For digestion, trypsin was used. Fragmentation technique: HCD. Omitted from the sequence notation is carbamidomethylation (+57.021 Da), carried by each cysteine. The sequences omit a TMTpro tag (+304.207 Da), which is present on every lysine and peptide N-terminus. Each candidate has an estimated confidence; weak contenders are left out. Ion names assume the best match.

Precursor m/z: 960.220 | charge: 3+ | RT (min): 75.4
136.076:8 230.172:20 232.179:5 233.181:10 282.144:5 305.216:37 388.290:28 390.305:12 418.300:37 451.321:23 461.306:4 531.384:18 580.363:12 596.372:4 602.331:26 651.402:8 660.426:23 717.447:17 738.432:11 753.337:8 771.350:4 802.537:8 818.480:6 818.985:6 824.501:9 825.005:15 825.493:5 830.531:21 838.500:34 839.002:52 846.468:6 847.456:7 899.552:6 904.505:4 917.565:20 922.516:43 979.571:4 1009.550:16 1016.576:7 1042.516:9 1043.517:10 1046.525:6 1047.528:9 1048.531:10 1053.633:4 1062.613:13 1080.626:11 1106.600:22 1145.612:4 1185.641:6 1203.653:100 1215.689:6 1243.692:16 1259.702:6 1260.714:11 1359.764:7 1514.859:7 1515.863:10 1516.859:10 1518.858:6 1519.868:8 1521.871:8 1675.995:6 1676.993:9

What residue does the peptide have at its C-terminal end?
Lysine, symbol K.

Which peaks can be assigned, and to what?
y1 +K	451.32
y2 +E	580.36
y3 +A	651.40
y4 +S	738.43
y6 +PS	922.52
y7 +S	1009.55
y8 +P	1106.60
y9 +P	1203.65
y9++	602.33
y10++ +K	818.48
b1 +L	418.30
b2 +L	531.38
b3 +E	660.43
b4 +G	717.45
b5 +L	830.53
b6 +S	917.57
b7 +Y	1080.63
b8 +Y	1243.69
b9 +K	1676.00
b9++	838.50
y6-H2O	904.51
y9-H2O	1185.64
b6-H2O	899.55
b7-H2O	1062.61
a1	390.31
a5	802.54
a8	1215.69
int PPS	282.14
int YK	596.37
int SYYK	846.47
Imm-Y	136.08
cleaved tag	305.22
y10++ 13C	818.99
b9++ 13C	839.00
b9 13C	1676.99

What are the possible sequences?
LLEGLSYYKPPSPSSAEK
Estimated probability: 99%

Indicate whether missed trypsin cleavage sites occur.
None were missed.

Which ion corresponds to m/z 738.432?
The ion y4 gives the peak at m/z 738.432; it corresponds to the last 4 residues (SAEK), charge 1+.